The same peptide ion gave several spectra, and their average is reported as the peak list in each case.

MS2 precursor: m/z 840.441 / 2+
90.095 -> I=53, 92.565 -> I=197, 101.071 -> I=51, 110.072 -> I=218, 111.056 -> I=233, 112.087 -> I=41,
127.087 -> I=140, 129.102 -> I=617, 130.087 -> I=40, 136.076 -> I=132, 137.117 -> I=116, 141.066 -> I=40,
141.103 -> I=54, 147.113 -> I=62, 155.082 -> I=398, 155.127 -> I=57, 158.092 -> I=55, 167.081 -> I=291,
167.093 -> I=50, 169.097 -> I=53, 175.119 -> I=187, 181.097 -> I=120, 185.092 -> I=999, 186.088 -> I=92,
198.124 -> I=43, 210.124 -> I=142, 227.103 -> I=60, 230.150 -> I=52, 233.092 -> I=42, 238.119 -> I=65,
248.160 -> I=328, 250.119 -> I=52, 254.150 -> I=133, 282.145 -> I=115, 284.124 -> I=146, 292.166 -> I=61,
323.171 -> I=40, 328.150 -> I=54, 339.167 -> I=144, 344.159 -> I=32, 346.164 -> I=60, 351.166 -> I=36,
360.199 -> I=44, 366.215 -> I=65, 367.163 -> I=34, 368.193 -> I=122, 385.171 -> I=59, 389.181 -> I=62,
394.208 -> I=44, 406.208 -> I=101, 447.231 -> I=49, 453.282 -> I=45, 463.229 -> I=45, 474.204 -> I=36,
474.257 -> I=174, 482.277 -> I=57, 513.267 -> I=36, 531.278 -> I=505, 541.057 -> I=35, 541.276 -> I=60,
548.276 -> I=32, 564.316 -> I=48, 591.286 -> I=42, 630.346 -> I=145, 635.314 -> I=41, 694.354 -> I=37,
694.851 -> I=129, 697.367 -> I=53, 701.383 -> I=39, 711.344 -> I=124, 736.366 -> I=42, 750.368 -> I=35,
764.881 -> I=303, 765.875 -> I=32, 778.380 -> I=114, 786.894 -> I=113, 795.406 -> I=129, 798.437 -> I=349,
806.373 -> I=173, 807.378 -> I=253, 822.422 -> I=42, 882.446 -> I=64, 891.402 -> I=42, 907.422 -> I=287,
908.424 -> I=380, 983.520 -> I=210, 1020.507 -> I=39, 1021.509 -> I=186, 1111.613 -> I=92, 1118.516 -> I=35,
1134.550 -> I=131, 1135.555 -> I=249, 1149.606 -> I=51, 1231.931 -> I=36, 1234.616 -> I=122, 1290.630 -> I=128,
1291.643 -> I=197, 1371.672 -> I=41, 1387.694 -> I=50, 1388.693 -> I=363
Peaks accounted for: 101.071 [Q immonium]; 129.102 [y1-H2O]; 130.087 [y1-NH3]; 136.076 [Y immonium]; 147.113 [y1]; 230.150 [y2-H2O]; 248.160 [y2]; 254.150 [int(VGP)]; 284.124 [int(GPE)]; 292.166 [b2]; 328.150 [int(PET)]; 385.171 [int(GPET)]; 389.181 [b3-NH3]; 406.208 [b3]; 463.229 [int(NYKG)]; 474.257 [y4]; 513.267 [y5-H2O]; 531.278 [y5]; 630.346 [y6]; 697.367 [b5]; 701.383 [y7]; 798.437 [y8]; 882.446 [b7]; 983.520 [y10]; 1111.613 [y11]; 1149.606 [b10]
Proposed peptide: KYNYKGQPAVGPETK
Confidence: confident
PTMs: none
Calculated monoisotopic mass: 1678.8679 Da
Explained intensity: 29%
Cleavages seen: 11 of 14
Protein's organism: Escherichia coli
Residues whose order the peaks leave open: K1-Y2, G6-Q7, P12-E13

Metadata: The sample derives from Escherichia coli. Fragmentation: HCD.